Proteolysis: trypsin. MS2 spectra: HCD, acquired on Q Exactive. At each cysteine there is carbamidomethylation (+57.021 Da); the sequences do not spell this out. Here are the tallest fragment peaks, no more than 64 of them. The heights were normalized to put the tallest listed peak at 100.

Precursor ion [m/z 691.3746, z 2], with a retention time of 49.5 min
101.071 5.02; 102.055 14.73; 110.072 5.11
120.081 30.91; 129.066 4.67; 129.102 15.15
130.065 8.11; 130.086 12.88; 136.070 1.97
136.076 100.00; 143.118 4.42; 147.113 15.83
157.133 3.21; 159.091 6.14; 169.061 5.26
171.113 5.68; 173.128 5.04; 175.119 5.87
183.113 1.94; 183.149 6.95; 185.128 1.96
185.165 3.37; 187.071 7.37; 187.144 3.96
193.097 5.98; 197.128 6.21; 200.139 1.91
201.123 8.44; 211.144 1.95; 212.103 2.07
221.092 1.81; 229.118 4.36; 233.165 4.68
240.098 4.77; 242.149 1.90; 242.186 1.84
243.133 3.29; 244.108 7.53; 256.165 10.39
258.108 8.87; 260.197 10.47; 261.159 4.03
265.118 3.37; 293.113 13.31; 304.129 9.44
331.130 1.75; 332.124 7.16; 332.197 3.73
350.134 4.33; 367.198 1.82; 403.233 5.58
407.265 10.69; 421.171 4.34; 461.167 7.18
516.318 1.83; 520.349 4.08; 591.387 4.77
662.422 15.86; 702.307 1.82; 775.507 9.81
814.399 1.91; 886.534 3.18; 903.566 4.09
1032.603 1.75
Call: EGYEQIAALFLK
Probability: 99%
PTMs: none; Precursor error: +4.1 ppm; Bond coverage: 10 of 11; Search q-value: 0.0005; Measured neutral mass: 1380.735 Da
Peak assignments:
101.071,immonium Q
102.055,a1
120.081,immonium F
129.102,y1-H2O
130.086,y1-NH3
136.076,immonium Y
147.113,y1
157.133,int. IA-CO
169.061,b2-H2O
185.128,int. IA
187.071,b2
193.097,int. GY-CO
221.092,int. GY
233.165,int. LF-CO
240.098,int. EQ-H2O
242.149,int. QI
242.186,y2-H2O
256.165,int. IAA
258.108,int. EQ
260.197,y2
261.159,int. LF
265.118,int. YE-CO
293.113,int. YE
332.124,b3-H2O
332.197,int. ALF
350.134,b3
403.233,int. AALF
407.265,y3
421.171,int. YEQ
461.167,b4-H2O
520.349,y4
591.387,y5
662.422,y6
702.307,b6-H2O
775.507,y7
886.534,y8-NH3
903.566,y8
1032.603,y9